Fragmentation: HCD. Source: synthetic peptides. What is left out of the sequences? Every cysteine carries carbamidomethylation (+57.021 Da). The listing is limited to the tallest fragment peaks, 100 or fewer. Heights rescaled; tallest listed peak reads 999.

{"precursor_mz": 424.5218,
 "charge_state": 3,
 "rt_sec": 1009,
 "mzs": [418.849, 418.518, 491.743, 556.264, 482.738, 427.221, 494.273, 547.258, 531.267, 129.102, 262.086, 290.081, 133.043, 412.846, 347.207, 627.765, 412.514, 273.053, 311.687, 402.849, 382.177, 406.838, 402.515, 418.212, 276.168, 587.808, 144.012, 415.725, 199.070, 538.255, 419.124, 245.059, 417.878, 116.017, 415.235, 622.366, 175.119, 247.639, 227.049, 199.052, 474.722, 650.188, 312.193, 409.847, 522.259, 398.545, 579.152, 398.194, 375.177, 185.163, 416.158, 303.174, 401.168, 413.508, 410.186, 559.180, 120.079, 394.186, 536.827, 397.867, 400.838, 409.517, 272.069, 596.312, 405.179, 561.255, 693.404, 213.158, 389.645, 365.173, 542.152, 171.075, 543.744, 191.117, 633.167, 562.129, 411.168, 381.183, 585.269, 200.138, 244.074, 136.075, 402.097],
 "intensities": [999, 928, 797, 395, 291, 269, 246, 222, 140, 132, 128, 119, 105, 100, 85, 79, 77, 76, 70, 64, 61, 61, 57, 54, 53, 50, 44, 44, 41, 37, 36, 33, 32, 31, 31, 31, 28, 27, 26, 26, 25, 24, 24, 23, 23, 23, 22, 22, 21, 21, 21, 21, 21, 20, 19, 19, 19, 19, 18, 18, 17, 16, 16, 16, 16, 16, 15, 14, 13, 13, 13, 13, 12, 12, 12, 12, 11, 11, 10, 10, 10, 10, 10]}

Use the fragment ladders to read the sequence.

Precursor neutral mass is 1270.544 Da (m/z 424.5218, charge state 3+).

y series, read from the C-terminus, beginning at water plus a proton (19.018):
y1 175.119: +156.101 = R
y2 276.168: +101.049 = T
y4 494.273: +218.105 = a gap that may be A + F (this step gives no order)
y5 622.366: +128.093 = K
y6 693.404: +71.038 = A
Subtract the last y ion from the whole peptide (MH+): 578.15 = a gap of unknown composition

b series from the N-terminal end, starting value H+ (1.007):
b2 290.081: +289.074 = a gap that may be C(+57.02) + E (this step gives no order)
b3 419.124: +129.043 = E
b4 579.152: +160.028 = C(+57.02)
b5 650.188: +71.036 = A

What the steps support is <gap 289.074>ECAK<gap 218.105>TR; they leave the rest open.

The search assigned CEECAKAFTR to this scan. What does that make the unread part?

- C(+57.02)E: calculated 289.073, observed 289.074
- AF: calculated 218.106, observed 218.105
The peptide's calculated mass is 1270.543 Da.

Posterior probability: 99%
Assignments:
* 120.079 = imm F
* 133.043 = a1
* 175.119 = y1
* 200.138 = int AK
* 247.639 = y4++
* 262.086 = a2
* 272.069 = b2-H2O
* 276.168 = y2
* 290.081 = b2
* 303.174 = y5-NH3++
* 311.687 = y5++
* 347.207 = y6++
* 389.645 = b6++
* 416.158 = b7-H2O++
* 418.212 = y7-H2O++
* 418.518 = precursor-H2O+++
* 418.849 = precursor-NH3+++
* 419.124 = b3
* 427.221 = y7++
* 482.738 = y8-H2O++
* 491.743 = y8++
* 494.273 = y4
* 547.258 = y9-H2O++
* 556.264 = y9++
* 579.152 = b4
* 622.366 = y5
* 650.188 = b5
* 693.404 = y6